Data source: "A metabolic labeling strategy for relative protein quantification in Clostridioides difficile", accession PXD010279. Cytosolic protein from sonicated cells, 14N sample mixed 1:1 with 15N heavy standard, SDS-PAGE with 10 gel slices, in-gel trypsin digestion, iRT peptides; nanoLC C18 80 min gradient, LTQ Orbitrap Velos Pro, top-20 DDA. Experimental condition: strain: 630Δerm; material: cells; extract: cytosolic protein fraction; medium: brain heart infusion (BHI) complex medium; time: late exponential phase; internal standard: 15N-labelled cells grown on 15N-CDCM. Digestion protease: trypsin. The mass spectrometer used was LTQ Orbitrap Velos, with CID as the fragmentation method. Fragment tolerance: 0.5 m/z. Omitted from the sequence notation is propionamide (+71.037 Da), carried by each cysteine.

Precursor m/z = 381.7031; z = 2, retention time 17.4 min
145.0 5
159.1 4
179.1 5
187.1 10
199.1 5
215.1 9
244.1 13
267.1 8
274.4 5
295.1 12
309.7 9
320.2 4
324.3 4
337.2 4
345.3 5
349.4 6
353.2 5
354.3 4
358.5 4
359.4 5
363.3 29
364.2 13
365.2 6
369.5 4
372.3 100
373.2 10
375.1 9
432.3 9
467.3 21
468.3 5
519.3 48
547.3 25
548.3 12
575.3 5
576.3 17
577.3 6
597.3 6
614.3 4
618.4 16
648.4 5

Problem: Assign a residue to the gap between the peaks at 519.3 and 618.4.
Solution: The peaks are 99.1 apart, matching valine (V) with residue mass 99.1.

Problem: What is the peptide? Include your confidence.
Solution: SGVSGIDK (secure)

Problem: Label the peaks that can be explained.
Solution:
precursor-H2O(2+)	372.3
y5	519.3
y6	618.4
b3	244.1
y4	432.3
y6(2+)	309.7
b2	145.0